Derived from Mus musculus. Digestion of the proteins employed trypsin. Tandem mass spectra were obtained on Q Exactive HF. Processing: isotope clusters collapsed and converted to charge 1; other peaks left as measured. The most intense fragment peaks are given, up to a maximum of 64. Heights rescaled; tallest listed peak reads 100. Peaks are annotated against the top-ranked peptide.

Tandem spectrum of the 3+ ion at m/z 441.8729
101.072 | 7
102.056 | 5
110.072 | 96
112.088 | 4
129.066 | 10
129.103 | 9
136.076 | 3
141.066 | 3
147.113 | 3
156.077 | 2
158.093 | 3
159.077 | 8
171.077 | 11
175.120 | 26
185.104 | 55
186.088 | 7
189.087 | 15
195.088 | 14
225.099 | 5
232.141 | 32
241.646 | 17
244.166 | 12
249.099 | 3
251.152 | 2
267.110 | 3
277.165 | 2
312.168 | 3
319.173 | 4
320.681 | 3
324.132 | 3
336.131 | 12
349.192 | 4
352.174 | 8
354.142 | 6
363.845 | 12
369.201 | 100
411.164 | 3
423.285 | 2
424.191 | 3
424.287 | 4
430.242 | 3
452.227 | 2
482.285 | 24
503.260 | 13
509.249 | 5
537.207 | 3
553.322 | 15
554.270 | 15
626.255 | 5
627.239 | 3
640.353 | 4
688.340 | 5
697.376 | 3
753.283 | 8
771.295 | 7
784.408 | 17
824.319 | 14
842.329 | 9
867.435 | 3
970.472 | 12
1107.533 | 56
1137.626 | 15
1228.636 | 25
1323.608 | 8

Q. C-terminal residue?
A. Arginine (R)

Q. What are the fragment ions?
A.
ion	m/z
y1	175.120
y2	232.141
y3	369.201
y3^2+	185.104
y4	482.285
y4^2+	241.646
y5	553.322
y5^2+	277.165
y6	640.353
y6^2+	320.681
y7	697.376
y7^2+	349.192
y8	784.408
y10	970.472
y11	1107.533
y11^2+	554.270
b3	354.142
b4	411.164
b6	627.239
b8	771.295
b9	842.329
y1-NH3	158.093
y3-NH3	352.174
y6-NH3^2+	312.168
b3-H2O	336.131
b8-H2O	753.283
b9-H2O	824.319
a2	189.087
parent	1323.608
internal SA-H2O	141.066
internal SA	159.077
internal HG	195.088
internal IH	251.152
internal Q(deam)H	267.110
internal Q(deam)HG	324.132
imm. E	102.056
imm. H	110.072
imm. R-NH3	112.088

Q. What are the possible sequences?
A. SQ(deam)HGESGSAIHGR
Confidence in the match: fairly high

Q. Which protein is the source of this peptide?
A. Filaggrin-2 (FLG2, Q5D862, Homo sapiens), residues 2131 to 2143.

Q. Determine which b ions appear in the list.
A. b3, b4, b6, b8 and b9.